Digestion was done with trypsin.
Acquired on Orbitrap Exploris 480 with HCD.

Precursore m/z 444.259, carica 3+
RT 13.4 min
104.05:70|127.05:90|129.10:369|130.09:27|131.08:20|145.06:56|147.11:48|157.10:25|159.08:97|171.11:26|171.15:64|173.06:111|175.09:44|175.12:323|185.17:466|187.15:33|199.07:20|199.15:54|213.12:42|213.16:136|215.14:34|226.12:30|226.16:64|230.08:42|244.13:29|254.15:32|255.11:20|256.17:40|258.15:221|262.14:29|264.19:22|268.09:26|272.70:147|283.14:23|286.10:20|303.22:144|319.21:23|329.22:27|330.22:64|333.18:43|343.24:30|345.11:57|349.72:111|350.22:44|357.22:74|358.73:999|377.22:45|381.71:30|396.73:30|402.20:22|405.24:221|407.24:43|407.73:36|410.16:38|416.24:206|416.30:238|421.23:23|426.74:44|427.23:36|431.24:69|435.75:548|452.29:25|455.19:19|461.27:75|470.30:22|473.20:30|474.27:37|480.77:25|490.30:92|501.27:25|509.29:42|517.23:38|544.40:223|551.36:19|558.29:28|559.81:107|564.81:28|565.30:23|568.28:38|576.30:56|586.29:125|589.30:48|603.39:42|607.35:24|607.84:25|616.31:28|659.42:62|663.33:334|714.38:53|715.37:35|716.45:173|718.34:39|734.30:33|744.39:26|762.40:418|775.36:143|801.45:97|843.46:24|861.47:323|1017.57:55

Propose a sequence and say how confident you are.
VLTGVVVSDKADK
Assignment confidence: almost certain, 99%

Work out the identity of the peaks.
129.10 -> y(1)-H2O, 130.09 -> y(1)-NH3, 147.11 -> y(1), 185.17 -> a(2), 213.16 -> b(2), 244.13 -> y(2)-H2O, 256.17 -> int(GVV), 258.15 -> int(TGV), 262.14 -> y(2), 333.18 -> y(3), 357.22 -> int(TGVV), 381.71 -> y(7)²⁺, 402.20 -> int(SDKA), 431.24 -> y(8)²⁺, 452.29 -> b(5)-H2O, 461.27 -> y(4), 470.30 -> b(5), 480.77 -> y(9)²⁺, 509.29 -> y(10)²⁺, 551.36 -> b(6)-H2O, 558.29 -> y(5)-H2O, 559.81 -> y(11)²⁺, 576.30 -> y(5), 607.35 -> y(12)-H2O²⁺, 607.84 -> y(12)-NH3²⁺, 663.33 -> y(6), 744.39 -> y(7)-H2O, 762.40 -> y(7), 843.46 -> y(8)-H2O, 861.47 -> y(8), 1017.57 -> y(10)

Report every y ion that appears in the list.
y1, y2, y3, y4, y5, y6, y7, y8, y9, y10 and y11.

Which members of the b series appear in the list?
b2 and b5.

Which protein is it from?
Small ribosomal subunit protein uS17 (rpsQ, A0A4P6HP26, Solidesulfovibrio carbinolicus), residues 10 to 22.